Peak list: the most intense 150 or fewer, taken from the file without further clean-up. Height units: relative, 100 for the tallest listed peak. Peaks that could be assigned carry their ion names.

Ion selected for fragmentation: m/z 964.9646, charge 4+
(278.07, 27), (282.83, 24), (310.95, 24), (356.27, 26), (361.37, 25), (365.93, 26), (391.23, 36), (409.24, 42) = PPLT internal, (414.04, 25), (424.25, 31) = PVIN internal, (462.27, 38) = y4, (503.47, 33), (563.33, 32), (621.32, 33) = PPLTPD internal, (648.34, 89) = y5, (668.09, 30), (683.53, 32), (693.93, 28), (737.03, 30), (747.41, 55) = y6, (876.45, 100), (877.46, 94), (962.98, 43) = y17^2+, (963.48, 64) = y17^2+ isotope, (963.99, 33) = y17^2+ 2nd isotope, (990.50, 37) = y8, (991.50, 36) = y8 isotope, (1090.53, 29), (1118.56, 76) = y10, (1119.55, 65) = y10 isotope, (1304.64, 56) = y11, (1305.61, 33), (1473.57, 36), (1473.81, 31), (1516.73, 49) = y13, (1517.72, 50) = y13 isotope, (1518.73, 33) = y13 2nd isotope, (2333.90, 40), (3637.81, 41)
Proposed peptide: SNGLGPVMSGNTAYPVINC[Carbamidomethyl]PPLTPDWGAQDVWSSLR (60%)
Neutral mass: 3855.829 Da

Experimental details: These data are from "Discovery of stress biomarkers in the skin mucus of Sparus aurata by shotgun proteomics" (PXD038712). The sample was obtained from Sparus aurata. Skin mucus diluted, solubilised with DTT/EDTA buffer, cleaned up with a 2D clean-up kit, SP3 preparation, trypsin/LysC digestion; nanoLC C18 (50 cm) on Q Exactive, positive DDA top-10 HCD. Sample conditions: material: skin mucus; treatment: hypoxia. Proteins were proteolysed with trypsin. Mass spectrometer: Q Exactive.